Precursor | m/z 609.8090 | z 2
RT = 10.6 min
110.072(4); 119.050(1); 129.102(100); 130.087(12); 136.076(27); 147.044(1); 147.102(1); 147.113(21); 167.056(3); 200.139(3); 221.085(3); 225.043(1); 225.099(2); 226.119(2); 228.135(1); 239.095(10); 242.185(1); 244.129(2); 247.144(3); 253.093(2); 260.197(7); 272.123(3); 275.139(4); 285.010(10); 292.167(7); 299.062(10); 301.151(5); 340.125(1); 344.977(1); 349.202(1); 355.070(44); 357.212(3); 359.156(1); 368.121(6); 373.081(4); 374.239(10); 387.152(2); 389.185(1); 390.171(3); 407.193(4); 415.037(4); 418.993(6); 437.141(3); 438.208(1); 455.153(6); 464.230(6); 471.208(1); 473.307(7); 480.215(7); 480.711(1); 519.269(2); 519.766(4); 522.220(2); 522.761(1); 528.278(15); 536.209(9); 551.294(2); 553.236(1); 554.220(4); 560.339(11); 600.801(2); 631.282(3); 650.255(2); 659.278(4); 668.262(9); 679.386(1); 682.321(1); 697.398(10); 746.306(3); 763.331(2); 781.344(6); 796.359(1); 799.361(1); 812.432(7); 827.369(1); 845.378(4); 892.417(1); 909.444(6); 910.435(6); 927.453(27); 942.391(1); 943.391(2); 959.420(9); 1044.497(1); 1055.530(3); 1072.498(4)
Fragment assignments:
147.113  y1 +K
260.197  y2 +L
374.239  y3 +N
473.307  y4 +V
560.339  y5 +S
697.398  y6 +H
349.202  y6 2+
812.432  y7 +D
927.453  y8 +D
464.230  y8 2+
528.278  y9 2+ +K
292.167  b2 +YK
407.193  b3 +D
522.220  b4 +D
659.278  b5 +H
746.306  b6 +S
845.378  b7 +V
959.420  b8 +N
480.215  b8 2+
1072.498  b9 +L
129.102  y1-H2O
130.087  y1-NH3
242.185  y2-H2O
357.212  y3-NH3
679.386  y6-H2O
909.444  y8-H2O
910.435  y8-NH3
519.269  y9-H2O 2+
519.766  y9-NH3 2+
275.139  b2-NH3
389.185  b3-H2O
827.369  b7-H2O
942.391  b8-NH3
471.208  b8-H2O 2+
631.282  a5
600.801  prec-H2O 2+
200.139  int. NL-CO
225.099  int. HS
228.135  int. NL
244.129  int. KD
253.093  int. DH
301.151  int. SVN
340.125  int. DHS
359.156  int. KDD
368.121  int. DDH
438.208  int. HSVN
455.153  int. DDHS
110.072  Imm-H
136.076  Imm-Y
Best match: YKDDHSVNLK
Probability: 99%
Modified residues: none | Elemental formula: C53H83N15O18 | Calculated monoisotopic mass: 1217.6041 Da | Intensity explained: 70% | Cleavages seen: 9 of 9 | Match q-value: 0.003

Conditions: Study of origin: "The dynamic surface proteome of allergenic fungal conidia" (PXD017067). Enzyme: trypsin. The instrument used was Q Exactive.